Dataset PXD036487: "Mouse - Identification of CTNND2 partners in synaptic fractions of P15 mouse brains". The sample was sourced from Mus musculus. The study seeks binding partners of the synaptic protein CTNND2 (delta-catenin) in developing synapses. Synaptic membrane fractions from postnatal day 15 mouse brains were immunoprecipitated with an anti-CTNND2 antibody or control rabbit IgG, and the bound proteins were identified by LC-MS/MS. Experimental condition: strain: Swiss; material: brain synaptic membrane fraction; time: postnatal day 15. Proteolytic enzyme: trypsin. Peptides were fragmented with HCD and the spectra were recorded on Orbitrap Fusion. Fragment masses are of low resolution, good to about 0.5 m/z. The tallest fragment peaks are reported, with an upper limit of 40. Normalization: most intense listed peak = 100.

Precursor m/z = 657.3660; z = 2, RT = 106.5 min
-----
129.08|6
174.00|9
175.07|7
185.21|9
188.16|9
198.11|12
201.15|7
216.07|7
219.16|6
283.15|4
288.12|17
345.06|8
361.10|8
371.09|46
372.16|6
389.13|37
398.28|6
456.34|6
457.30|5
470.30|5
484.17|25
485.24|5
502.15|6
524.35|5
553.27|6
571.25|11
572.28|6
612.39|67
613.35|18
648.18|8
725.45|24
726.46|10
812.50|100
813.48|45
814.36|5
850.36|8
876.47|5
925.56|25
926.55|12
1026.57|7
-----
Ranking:
1. [Acetyl]-MNTLSLPLNIR: 99%
Chemical formula: C57H100N16O17S; Monoisotopic mass: 1312.7173 Da; Backbone bonds with an ion: 6 of 10; Source protein: Transmembrane and coiled-coil domain protein 3 (Tmcc3, Q8R310); Position in protein: 32-42; Observed mass: 1312.717 Da; Order taken from the database: N2-T3, P7-I10
Peaks accounted for:
174.00: b1
175.07: y1
288.12: b2 or y2
361.10: a3
371.09: b3-18
389.13: b3
484.17: b4-18
502.15: b4
571.25: b5-18
612.39: y5
613.35: y5 13C
725.45: y6
726.46: y6 13C
812.50: y7
813.48: y7 13C
925.56: y8
926.55: y8 13C